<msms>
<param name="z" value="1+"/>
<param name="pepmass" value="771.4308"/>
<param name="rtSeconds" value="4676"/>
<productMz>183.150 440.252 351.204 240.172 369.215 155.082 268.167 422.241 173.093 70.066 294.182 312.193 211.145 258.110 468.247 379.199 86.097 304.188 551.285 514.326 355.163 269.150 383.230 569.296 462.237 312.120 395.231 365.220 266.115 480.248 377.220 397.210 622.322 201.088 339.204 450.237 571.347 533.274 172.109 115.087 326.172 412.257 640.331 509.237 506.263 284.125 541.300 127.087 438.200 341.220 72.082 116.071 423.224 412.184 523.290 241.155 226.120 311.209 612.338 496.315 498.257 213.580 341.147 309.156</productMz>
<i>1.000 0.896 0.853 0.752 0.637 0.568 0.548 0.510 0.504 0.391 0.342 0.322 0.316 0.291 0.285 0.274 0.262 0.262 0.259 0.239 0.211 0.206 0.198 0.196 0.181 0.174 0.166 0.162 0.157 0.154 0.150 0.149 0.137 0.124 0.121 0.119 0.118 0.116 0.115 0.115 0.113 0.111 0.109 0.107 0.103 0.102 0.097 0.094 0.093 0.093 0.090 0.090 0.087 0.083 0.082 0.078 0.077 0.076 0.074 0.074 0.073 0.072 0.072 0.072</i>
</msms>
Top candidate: AEGPITAL (50%) or AEGPLTAI (50%)
Measured neutral mass: 770.424 Da
Fragment assignments, assuming the first:
| m/z | ion |
|---|---|
| 304.188 | y3 |
| 514.326 | y5 |
| 571.347 | y6 |
| 201.088 | b2 |
| 258.110 | b3 |
| 355.163 | b4 |
| 468.247 | b5 |
| 569.296 | b6 |
| 640.331 | b7 |
| 496.315 | y5-H2O |
| 450.237 | b5-H2O |
| 551.285 | b6-H2O |
| 622.322 | b7-H2O |
| 173.093 | a2 |
| 440.252 | a5 |
| 541.300 | a6 |
| 612.338 | a7 |
| 266.115 | int(EGP-H2O) |
| 268.167 | int(GPI) |
| 284.125 | int(EGP) |
| 294.182 | int(PIT-H2O) |
| 312.193 | int(PIT) |
| 369.215 | int(GPIT) |
| 383.230 | int(PITA) |
| 397.210 | int(EGPI) |
| 70.066 | immonium P |
| 86.097 | immonium L/I |

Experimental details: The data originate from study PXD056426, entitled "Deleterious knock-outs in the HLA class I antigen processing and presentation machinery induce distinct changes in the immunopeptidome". organism=Homo sapiens. The sample: strain: HAP1; material: cultured cells; extract: HLA class I immunopeptides (W6/32 immunoprecipitation). No protease was used to prepare these peptides. Precursors were fragmented using HCD; instrument: Q Exactive HF.